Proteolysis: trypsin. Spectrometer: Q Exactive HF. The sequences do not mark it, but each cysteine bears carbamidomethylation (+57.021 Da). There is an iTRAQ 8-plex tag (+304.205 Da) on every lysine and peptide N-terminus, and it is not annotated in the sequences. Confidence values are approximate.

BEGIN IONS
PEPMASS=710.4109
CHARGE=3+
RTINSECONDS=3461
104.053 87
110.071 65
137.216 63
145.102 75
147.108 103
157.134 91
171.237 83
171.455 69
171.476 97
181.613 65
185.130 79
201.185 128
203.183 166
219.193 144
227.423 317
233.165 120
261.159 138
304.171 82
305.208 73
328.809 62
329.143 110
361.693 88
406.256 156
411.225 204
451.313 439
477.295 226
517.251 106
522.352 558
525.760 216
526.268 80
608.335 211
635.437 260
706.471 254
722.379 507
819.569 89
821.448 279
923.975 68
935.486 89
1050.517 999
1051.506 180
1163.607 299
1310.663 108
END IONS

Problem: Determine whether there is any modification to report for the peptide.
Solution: None to report.

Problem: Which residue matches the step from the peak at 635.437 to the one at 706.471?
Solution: The gap amounts to 71.034; the matching residue is alanine (A) at residue mass 71.037.

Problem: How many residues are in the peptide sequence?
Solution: Its length is 14 residues.

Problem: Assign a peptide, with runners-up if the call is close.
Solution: TAMNVNDLFLAIAK
Confidence in the match: 0.99

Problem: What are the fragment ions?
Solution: 104.053 = imm(M), 157.134 = int LA-CO, 185.130 = int LA, 233.165 = int LF-CO, 261.159 = int LF, 329.143 = int VND, 406.256 = b1, 451.313 = y1, 477.295 = b2, 522.352 = y2, 608.335 = b3, 635.437 = y3, 706.471 = y4, 722.379 = b4, 819.569 = y5, 821.448 = b5, 935.486 = b6, 1050.517 = b7, 1163.607 = b8, 1310.663 = b9

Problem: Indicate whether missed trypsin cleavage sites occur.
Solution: Missed sites: 0.